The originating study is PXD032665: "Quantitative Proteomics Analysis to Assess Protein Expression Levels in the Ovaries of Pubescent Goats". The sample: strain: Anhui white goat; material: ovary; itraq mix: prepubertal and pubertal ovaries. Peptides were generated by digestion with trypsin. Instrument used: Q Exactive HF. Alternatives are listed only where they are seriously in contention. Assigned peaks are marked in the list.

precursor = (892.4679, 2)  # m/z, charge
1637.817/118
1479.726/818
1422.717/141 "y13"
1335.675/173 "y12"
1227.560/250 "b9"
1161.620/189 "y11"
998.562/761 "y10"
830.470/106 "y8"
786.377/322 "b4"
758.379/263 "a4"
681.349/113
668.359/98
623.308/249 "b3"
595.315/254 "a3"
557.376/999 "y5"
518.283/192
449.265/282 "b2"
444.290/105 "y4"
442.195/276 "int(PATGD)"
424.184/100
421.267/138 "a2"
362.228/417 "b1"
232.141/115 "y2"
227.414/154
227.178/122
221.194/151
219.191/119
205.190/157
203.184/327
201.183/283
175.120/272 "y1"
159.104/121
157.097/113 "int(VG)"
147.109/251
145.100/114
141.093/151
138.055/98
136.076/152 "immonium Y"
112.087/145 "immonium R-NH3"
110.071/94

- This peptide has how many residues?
  Peptide length = 14 residues.

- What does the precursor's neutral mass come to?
  Taking the proton mass 1.00728 off the m/z and then multiplying by 2 gives 1782.921 Da.

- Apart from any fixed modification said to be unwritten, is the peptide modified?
  Yes. The peptide carries the following: an iTRAQ 8-plex tag on the N-terminus and propionamide on C3.

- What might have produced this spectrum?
  (itraq8)-GSC(pam)YPATGDLLVGR
Assignment confidence: fairly high
Alternative assignments: none